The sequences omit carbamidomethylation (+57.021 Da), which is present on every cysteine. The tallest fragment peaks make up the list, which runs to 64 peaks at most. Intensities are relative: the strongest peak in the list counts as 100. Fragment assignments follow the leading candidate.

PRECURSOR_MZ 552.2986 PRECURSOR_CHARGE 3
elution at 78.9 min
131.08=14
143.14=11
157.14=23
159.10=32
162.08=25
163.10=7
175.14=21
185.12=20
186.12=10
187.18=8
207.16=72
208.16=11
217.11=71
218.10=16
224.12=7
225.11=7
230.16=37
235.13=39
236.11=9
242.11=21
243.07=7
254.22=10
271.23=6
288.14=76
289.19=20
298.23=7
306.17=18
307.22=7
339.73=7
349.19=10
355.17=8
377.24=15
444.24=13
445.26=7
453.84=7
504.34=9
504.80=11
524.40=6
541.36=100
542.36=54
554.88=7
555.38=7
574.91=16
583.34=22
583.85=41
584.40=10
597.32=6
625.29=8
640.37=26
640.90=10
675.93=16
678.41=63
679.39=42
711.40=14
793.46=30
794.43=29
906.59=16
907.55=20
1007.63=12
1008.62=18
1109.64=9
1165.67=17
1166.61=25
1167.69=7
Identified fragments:
ion	m/z
y1 +R	175.14
y2 +L	288.14
y4 +GV	444.24
y5 +P	541.36
y6 +H	678.41
y6++	339.73
y7 +D	793.46
y8 +L	906.59
y8++	453.84
y9 +T	1007.63
y9++	504.34
y10++ +T	554.88
y11 +G	1165.67
y11++	583.34
y14++ +AAL	711.40
b2 +FS	235.13
b3 +A	306.17
b4 +A	377.24
y1-H2O	157.14
y5-NH3	524.40
b2-H2O	217.11
b12-H2O++	597.32
a2	207.16
a4	349.19
Best hit: FSAALGTTLDHPGVLR
Chance of being right: 99%
Close rivals: none in contention
Elemental formula: C74H119N21O22
Precursor mass error: -6.0 ppm
Intensity explained: 51%
Cleavages seen: 13 of 15
Protein: Redoxin domain-containing protein (AB1Y20_023304, A0AB34JEZ0)
Residues: 113-128
Organism: Prymnesium parvum

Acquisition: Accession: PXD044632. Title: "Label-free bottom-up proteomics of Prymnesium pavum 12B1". The biological source of the sample is Prymnesium parvum. Experimental condition: strain: 12B1; material: lyophilized cell pellet; extract: tryptic peptides (urea/SDS lysate). Digestion: trypsin. For these measurements the instrument was Orbitrap Fusion and fragmentation was done by HCD. Fragment masses are of low resolution, good to about 0.5 m/z.